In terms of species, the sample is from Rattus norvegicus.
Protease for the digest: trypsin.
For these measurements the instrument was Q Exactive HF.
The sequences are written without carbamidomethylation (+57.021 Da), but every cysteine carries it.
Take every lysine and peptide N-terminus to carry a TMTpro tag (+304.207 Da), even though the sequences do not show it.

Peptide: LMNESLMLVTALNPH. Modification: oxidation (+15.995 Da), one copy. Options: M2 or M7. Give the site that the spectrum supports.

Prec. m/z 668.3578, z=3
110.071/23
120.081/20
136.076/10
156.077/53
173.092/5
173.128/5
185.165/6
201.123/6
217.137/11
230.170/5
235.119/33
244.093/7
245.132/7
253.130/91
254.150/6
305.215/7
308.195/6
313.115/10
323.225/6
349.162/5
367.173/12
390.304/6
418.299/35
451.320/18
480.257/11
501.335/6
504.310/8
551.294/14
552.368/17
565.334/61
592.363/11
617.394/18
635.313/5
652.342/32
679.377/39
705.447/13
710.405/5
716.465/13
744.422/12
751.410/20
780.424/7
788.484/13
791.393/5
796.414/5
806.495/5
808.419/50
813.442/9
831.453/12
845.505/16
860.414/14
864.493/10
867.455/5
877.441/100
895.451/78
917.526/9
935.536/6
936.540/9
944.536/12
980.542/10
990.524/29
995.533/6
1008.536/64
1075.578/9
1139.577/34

Localization to M2 is in line with b2 at 565.334, b5 at 895.451 and b6 at 1008.536; localization to M7 is not. The position is M2, as in LM[+15.9949]NESLMLVTALNPH.

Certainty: confident
Marked peaks: 877.441: b5-H2O | 253.130: y2 | 895.451: b5 | 1008.536: b6 | 565.334: b2 | 156.077: y1 | 808.419: b4 | 679.377: b3 | 418.299: b1 | 1139.577: b7 | 235.119: y2-H2O | 652.342: y6 | 990.524: b6-H2O | 110.071: immonium H | 751.410: y7 | 551.294: y5 | 944.536: b6-CH4SO | 744.422: b4-CH4SO | 367.173: y3 | 831.453: b5-CH4SO | 217.137: internal LM-CO | 480.257: y4 | 980.542: a6 | 864.493: y8 | 1075.578: b7-CH4SO | 780.424: a4 | 244.093: internal NE | 245.132: internal LM | 305.215: tag ion | 201.123: internal SL | 995.533: y9 | 501.335: b2-CH4SO | 390.304: a1 | 867.455: a5 | 791.393: b4-NH3 | 173.128: internal SL-CO | 349.162: y3-H2O | 635.313: y6-NH3 | 173.092: internal TA